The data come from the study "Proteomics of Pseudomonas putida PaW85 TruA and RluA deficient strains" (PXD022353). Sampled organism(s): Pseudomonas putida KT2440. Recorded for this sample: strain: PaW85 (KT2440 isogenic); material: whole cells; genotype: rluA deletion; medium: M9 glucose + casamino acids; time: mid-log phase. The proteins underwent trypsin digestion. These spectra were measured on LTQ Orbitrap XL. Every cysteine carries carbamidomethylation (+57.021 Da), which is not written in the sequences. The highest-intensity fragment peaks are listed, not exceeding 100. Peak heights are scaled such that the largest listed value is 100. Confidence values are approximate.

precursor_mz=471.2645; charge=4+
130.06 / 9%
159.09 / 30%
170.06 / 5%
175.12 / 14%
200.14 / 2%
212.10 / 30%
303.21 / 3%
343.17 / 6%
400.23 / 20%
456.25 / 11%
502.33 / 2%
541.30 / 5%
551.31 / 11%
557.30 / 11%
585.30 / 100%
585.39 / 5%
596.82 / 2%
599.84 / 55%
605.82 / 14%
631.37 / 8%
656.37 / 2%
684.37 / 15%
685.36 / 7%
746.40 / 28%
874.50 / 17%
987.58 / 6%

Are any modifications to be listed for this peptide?
No modifications to list.

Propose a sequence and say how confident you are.
ARDIEVPNLKDETLIR [almost certain]

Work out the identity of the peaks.
175.12 y1
212.10 int PN
343.17 b3
400.23 y10³⁺
456.25 b4
502.33 y4
551.31 y9²⁺
557.30 a5
585.30 b5
599.84 y10²⁺
631.37 y5
656.37 a6
684.37 b6
746.40 y6
874.50 y7
987.58 y8